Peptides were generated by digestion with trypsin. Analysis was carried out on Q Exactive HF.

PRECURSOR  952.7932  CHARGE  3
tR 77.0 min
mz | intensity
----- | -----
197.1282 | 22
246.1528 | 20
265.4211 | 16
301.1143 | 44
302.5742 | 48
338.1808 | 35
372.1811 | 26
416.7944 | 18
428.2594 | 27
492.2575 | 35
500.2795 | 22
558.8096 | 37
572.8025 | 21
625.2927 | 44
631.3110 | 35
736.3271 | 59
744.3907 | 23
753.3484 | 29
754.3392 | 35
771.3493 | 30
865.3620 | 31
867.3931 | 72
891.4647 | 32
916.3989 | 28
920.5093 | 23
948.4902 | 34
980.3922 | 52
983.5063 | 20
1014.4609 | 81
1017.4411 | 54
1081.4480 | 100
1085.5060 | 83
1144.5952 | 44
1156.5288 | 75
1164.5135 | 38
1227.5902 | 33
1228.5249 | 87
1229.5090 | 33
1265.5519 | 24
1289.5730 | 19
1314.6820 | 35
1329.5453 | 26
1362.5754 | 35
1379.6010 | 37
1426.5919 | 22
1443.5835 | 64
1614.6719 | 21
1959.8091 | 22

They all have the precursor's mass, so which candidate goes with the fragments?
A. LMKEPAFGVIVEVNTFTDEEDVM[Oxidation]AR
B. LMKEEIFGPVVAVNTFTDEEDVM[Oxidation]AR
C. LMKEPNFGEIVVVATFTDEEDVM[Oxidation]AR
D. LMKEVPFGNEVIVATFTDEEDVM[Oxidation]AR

B, namely LMKEEIFGPVVAVNTFTDEEDVM[Oxidation]AR. How many b and y ions does each candidate match? 9 for A, 15 for B, 8 for C and 8 for D.

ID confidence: 90%
Explained peaks:
y2	246.1528
y4-CH4SO	428.2594
y4	492.2575
b10^2	572.8025
b5	631.3110
y6	736.3271
b6	744.3907
y7	865.3620
b7	891.4647
y8-CH4SO	916.3989
b8	948.4902
y8	980.3922
y9-CH4SO	1017.4411
y9	1081.4480
b10	1144.5952
y10-CH4SO	1164.5135
y10	1228.5249
y11-CH4SO	1265.5519
b12	1314.6820
y11	1329.5453
y12-CH4SO	1379.6010
y12-NH3	1426.5919
y12	1443.5835
Probably co-isolated: ANDVELELVQTESNSAAAFNQSAEYR [z=3] - b3 301.1143, y2 338.1808, y5 625.2927, y6 753.3484, b7 771.3493, y7 867.3931, y8 1014.4609, y10 1156.5288